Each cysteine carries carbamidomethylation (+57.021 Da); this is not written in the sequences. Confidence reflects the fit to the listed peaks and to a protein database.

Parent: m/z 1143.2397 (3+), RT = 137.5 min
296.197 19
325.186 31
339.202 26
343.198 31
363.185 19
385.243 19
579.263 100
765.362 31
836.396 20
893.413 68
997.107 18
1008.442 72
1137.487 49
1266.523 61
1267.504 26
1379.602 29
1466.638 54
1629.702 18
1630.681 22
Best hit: ITVAAPIAVTGESALAGIYYSLEEN(+0.98)GASVSEESK [90%]
PTMs: deamidation on N25; Theoretical neutral mass: 3426.6930 Da; Error: +1.2 ppm; Stretches of unproven order: I1-A4, A5-Y19, S28-V29, S30-E31, E32-K34
Assigned peaks: 296.197 = b3-H2O, 339.202 = int. VAAP, 343.198 = int. TVAA, 363.185 = y3, 385.243 = b4, 579.263 = y5, 765.362 = y7, 836.396 = y8, 893.413 = y9, 1008.442 = y10, 1137.487 = y11, 1266.523 = y12, 1379.602 = y13, 1466.638 = y14, 1629.702 = y15

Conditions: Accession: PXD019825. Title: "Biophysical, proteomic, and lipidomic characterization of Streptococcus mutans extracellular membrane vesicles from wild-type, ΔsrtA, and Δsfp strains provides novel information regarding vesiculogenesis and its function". The sample derives from Streptococcus mutans serotype C. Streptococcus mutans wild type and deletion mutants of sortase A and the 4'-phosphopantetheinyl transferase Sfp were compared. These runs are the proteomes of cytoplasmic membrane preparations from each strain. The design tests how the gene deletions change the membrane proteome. Experimental condition: material: cytoplasmic membrane; medium: Terleckyj defined medium; genotype: srtA deletion. The proteins had been digested by trypsin. The mass spectrometer was Q Exactive HF.